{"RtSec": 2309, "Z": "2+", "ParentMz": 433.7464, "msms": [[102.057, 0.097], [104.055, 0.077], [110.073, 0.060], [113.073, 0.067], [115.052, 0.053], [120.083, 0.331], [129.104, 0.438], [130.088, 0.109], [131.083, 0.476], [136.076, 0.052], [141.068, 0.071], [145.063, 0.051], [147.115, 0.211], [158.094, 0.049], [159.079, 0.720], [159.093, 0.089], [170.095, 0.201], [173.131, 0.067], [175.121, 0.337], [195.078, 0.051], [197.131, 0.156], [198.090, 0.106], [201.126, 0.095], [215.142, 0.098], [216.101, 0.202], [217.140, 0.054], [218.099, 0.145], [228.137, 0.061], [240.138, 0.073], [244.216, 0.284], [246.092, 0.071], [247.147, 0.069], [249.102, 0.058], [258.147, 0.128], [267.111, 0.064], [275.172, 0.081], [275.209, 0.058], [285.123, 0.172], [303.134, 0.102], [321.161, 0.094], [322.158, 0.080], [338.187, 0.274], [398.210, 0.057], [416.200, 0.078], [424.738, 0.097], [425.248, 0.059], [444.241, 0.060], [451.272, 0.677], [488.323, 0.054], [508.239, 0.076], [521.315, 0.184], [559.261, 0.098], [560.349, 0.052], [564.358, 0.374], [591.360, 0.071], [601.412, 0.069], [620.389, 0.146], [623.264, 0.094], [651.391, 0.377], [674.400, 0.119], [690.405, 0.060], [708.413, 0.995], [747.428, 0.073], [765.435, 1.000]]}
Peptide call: TGGSILYR (prob. 99%)
Modifications: none | Calculated mass: 865.4658 Da | Precursor mass error: +14.4 ppm | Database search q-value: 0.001 | Observed mass: 865.478 Da | Peptide ends: one end was not made by the enzyme
Matched peaks:
765.435 y7+
708.413 y6+
159.079 b2+
451.272 y3+
131.083 a2+
651.391 y5+
564.358 y4+
175.121 y1+
338.187 y2+
216.101 b3+
285.123 b4-H2O+
258.147 GSI internal
198.090 b3-H2O+
303.134 b4+
424.738 p-H2O++
201.126 SI internal
321.161 y2-NH3+
747.428 y7-H2O+
240.138 GSI-H2O internal
141.068 b2-H2O+
173.131 SI-CO internal
690.405 y6-H2O+
398.210 b5-H2O+
115.052 GG internal
136.076 immonium Y
145.063 GS internal
158.094 y1-NH3+

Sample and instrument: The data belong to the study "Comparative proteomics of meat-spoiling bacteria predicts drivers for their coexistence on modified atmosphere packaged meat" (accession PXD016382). Conditions of this sample: material: bacterial cells; medium: meat simulation medium; time: exponential growth phase. Digestion was done with trypsin. Fragmentation by HCD; spectra measured on Q Exactive HF-X.